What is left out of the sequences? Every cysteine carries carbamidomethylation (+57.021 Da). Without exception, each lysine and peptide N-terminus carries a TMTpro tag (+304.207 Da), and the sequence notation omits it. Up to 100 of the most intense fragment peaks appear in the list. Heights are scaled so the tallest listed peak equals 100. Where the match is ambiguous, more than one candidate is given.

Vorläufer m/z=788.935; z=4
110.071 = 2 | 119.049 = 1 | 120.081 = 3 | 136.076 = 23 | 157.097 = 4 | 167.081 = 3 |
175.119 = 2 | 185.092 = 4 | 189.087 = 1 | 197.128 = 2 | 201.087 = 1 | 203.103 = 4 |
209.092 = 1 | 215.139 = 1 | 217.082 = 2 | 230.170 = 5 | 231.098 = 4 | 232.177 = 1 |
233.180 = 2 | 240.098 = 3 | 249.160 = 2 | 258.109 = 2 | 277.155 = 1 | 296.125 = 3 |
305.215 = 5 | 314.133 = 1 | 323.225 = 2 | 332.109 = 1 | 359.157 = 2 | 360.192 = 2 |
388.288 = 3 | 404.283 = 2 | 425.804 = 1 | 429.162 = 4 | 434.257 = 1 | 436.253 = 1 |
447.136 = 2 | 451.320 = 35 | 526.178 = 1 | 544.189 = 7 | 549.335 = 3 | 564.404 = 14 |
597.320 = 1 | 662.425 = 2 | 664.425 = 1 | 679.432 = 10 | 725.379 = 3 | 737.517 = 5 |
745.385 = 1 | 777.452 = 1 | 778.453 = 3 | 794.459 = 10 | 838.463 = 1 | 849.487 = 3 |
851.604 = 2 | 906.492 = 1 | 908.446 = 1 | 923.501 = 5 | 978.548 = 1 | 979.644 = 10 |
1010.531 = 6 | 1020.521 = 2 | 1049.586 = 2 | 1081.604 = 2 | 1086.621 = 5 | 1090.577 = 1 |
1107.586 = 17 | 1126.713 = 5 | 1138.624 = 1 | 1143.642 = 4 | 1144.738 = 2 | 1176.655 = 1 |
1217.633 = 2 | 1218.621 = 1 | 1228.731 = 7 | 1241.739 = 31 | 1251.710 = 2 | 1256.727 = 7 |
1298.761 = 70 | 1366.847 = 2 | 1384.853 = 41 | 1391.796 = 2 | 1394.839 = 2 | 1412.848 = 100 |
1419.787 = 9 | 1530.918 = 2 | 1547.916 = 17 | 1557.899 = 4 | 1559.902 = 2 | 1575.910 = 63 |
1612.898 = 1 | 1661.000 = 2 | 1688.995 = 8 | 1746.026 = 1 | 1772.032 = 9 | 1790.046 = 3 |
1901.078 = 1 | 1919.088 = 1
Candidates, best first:
- KLEFDGLYITEQPSEDDIK - almost certain
Share of listed intensity explained: 41%
Backbone bonds with an ion: 13 of 18
Measured neutral mass: 3151.711 Da
Fragment annotation:
1298.76	b6
451.32	y1
1241.74	b5
136.08	Y immonium
1107.59	y7
564.40	y2
794.46	y4
979.64	b3
679.43	y3
544.19	internal PSEDD
1010.53	y6
923.50	y5
737.52	b1
305.22	cleaved tag
1126.71	b4
429.16	internal PSED
120.08	F immonium
296.13	internal PSE-H2O
1217.63	y8-H2O
447.14	internal SEDD
359.16	internal TEQ
314.13	internal PSE
332.11	internal SED
425.80	b2++
1218.62	y8-NH3

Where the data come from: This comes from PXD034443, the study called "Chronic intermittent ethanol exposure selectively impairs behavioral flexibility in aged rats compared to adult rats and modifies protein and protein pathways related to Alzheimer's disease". This one is from Rattus norvegicus. Peptides were produced with trypsin as the protease. The mass spectrometer was Q Exactive HF.